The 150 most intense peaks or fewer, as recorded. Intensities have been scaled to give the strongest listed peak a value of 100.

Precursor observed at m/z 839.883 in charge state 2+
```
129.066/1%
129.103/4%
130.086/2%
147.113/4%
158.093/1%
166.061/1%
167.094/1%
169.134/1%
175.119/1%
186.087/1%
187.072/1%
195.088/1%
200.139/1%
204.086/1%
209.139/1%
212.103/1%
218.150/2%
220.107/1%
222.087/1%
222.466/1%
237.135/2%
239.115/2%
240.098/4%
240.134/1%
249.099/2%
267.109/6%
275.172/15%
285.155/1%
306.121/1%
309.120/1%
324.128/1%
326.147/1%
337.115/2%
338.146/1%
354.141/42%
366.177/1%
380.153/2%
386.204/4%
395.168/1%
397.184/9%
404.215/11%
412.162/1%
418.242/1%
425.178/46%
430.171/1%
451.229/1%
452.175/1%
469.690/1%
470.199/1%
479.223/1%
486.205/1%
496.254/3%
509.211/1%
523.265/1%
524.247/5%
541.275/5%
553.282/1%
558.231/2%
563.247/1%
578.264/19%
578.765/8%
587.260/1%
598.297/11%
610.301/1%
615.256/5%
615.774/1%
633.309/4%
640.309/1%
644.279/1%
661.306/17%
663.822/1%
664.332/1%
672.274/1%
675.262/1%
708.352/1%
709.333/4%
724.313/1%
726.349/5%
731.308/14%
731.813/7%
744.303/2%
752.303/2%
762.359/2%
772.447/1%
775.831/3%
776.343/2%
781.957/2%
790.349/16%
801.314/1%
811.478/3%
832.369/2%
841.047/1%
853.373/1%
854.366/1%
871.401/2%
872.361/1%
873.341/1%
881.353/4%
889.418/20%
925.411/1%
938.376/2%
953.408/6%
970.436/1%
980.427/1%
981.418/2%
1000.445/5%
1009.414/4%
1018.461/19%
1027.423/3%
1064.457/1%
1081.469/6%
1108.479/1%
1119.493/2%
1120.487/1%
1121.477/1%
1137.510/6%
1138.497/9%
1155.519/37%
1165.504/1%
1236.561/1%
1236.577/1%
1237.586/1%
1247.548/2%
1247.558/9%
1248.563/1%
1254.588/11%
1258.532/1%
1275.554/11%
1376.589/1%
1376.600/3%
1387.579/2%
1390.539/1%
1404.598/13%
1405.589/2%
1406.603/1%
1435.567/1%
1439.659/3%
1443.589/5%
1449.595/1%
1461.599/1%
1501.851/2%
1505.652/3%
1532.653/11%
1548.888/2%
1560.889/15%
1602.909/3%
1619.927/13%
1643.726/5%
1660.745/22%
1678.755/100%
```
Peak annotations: 1678.755 = parent; 425.178 = b4; 354.141 = b3; 1155.519 = y10; 889.418 = y8; 1018.461 = y9; 578.264 = y10²⁺; 661.306 = b6; 790.349 = b7; 275.172 = y3; 731.308 = b13²⁺; 1404.598 = b12; 598.297 = y6; 1254.588 = y11; 1275.554 = b11; 404.215 = y4; 1532.653 = b14; 1138.497 = b10; 397.184 = a4; 1247.558 = a11; 578.765 = y10²⁺ 13C; 731.813 = b13²⁺ 13C; 1081.469 = b9; 1137.510 = y10-H2O; 953.408 = b8; 267.109 = int. HE; 1000.445 = y9-H2O; 524.247 = b5; 541.275 = y5; 726.349 = y7; 240.098 = b2; 386.204 = y4-H2O; 147.113 = y1; 129.103 = y1-H2O; 633.309 = a6; 709.333 = y7-NH3; 496.254 = a5; 1439.659 = y13; 1376.600 = a12; 762.359 = a7; 337.115 = b3-NH3; 1405.589 = b12 13C; 237.135 = int. VH; 1387.579 = b12-NH3; 218.150 = y2; 558.231 = int. HEYQ; 130.086 = y1-NH3; 871.401 = y8-H2O; 249.099 = int. HE-H2O; 239.115 = int. HE-CO; 158.093 = int. NA-CO; 167.094 = int. GH-CO; 324.128 = int. GHE; 326.147 = a3; 925.411 = a8; 366.177 = int. VHE; 186.087 = int. NA; 430.171 = int. HEY; 222.087 = b2-H2O; 212.103 = a2; 1248.563 = a11 13C; 209.139 = int. VH-CO; 306.121 = int. GHE-H2O; 195.088 = int. GH; 412.162 = int. HEY-H2O; 523.265 = y5-H2O; 200.139 = y2-H2O; 285.155 = int. NAV; 644.279 = b6-NH3; 1258.532 = b11-NH3; 1236.577 = y11-H2O; 129.066 = int. GA; 395.168 = int. HEGA; 1406.603 = b12 13C2; 1237.586 = y11-H2O 13C; 187.072 = int. EG
Possible identities:
  [Gln->pyro-Glu]-QQNAVHEYQGHEGAK | very high, 99%
Molecular formula: C71H103N23O25 | Theoretical neutral mass: 1677.7495 Da | Observed mass: 1677.751 Da | Residues the ladder does not order: Q1-Q2

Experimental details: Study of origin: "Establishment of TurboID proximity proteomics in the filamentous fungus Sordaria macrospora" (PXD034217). Sampled organism(s): Sordaria macrospora. Recorded for this sample: material: mycelium; medium: Sordaria Westergaard's medium with 50 nM biotin and 40 mg/L arginine; time: 4 days growth; treatment: biotin boost 10 µM, 30 min; extract: biotin affinity purification (Strep-Tactin). Enzymatic digestion was performed using trypsin. Instrument used: Q Exactive HF. Multiply charged fragments may be listed at their singly charged m/z, since the data were charge-deconvoluted.